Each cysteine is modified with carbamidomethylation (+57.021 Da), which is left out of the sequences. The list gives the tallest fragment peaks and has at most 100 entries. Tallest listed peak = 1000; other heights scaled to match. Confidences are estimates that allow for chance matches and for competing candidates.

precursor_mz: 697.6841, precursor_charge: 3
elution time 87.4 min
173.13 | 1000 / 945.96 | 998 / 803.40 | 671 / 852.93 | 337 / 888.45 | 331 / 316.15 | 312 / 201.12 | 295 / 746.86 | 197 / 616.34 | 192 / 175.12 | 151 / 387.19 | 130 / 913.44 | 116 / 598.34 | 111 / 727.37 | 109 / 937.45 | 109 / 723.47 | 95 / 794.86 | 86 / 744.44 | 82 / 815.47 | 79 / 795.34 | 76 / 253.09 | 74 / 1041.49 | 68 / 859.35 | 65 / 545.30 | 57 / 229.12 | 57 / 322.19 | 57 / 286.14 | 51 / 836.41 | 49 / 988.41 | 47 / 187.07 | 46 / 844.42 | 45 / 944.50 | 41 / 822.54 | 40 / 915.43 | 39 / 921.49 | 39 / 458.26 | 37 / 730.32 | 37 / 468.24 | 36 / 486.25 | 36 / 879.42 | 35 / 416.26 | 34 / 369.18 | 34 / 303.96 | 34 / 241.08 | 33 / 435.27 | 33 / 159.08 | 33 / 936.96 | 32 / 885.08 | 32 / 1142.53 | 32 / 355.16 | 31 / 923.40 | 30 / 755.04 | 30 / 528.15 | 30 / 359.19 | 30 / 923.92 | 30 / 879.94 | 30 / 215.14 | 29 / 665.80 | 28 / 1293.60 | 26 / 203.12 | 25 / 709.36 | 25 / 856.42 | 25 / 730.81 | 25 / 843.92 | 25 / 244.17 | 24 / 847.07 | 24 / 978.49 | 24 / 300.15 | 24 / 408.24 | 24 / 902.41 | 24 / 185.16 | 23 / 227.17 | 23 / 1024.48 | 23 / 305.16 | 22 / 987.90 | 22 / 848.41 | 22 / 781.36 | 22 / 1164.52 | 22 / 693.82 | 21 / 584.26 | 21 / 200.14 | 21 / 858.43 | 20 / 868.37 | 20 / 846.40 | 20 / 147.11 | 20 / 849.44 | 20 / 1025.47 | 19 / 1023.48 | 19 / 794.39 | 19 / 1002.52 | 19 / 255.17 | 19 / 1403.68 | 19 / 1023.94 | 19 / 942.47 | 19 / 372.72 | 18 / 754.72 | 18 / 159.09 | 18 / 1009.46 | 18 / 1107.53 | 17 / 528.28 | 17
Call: unknown

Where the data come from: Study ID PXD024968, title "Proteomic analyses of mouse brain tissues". The sample is from Mus musculus. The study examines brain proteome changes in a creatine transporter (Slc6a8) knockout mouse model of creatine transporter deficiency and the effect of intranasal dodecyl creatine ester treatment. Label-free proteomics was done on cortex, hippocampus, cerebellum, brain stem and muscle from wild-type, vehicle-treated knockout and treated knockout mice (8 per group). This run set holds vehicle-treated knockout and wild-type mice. Digest: trypsin. The peptide ions were fragmented by HCD; the mass spectrometer was Q Exactive HF.